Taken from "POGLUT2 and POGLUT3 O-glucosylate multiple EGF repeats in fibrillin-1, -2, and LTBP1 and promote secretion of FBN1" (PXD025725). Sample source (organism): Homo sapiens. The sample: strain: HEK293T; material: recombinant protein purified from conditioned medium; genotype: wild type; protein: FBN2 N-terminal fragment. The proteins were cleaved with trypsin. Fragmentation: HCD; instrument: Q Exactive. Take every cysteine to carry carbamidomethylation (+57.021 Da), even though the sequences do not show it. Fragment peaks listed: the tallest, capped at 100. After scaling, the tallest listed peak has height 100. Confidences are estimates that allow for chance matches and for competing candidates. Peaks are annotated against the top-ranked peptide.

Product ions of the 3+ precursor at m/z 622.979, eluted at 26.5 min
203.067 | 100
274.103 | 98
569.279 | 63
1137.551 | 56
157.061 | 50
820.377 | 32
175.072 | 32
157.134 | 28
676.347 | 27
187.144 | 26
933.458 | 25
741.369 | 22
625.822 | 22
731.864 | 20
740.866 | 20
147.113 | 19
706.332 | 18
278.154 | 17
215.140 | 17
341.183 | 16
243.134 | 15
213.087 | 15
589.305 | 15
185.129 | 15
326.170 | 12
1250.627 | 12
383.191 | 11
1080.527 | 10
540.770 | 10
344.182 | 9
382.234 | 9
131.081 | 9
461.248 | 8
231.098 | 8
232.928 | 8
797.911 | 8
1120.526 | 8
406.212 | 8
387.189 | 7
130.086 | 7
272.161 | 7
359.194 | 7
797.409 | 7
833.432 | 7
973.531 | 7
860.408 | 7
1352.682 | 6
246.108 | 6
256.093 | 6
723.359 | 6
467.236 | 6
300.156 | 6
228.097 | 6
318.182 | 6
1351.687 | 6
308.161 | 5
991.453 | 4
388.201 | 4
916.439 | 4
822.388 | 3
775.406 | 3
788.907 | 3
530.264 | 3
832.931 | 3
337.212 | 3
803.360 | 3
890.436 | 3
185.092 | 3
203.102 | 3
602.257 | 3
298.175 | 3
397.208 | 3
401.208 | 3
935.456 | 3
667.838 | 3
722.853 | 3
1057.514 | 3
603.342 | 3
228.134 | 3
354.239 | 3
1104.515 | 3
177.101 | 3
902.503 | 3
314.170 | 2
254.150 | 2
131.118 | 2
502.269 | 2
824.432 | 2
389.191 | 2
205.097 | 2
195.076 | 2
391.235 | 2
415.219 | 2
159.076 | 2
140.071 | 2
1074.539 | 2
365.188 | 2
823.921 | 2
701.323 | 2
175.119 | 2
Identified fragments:
b2	203.07
b3	274.10
y4	569.28
y9	1137.55
y6	820.38
a2	175.07
internal-AL-CO	157.13
y11^2+	676.35
internal-TL-CO	187.14
y7	933.46
y12^2+ isotope	741.37
y10^2+	625.82
y12-H2O^2+	731.86
y12^2+	740.87
y1	147.11
y5	706.33
y2	278.15
internal-TL	215.14
internal-LE	243.13
internal-ET-H2O	213.09
internal-AL	185.13
internal-LET-H2O	326.17
y10	1250.63
y8	1080.53
y8^2+	540.77
internal-LET	344.18
internal-ET	231.10
y13^2+ isotope	797.91
y9-NH3	1120.53
y3	406.21
b4	387.19
y1-NH3	130.09
internal-TLG	272.16
a4	359.19
y13^2+	797.41
y11 isotope	1352.68
a3	246.11
b3-H2O	256.09
y7^2+	467.24
internal-DAL	300.16
internal-LGF	318.18
y11	1351.69
y3-H2O	388.20
b9-H2O	916.44
y14^2+	832.93
y6-NH3	803.36
y15^2+	890.44
internal-ET-CO	203.10
y11-NH3^2+	667.84
internal-LN	228.13
internal-GF-CO	177.10
internal-ALE	314.17
internal-TLG-H2O	254.15
y3-NH3	389.19
internal-GF	205.10
internal-ALET	415.22
y14-H2O^2+	823.92
Peptide candidates:
#1 SDALETLGFLNHYQMK, 90%
Share of listed intensity explained: 79%; Bond coverage: 15 of 15; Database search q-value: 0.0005; Protein: Heterogeneous nuclear ribonucleoprotein L (HNRNPL, P14866); Location: 553-568; Measured neutral mass: 1865.915 Da; Order not fixed by the main ion series: none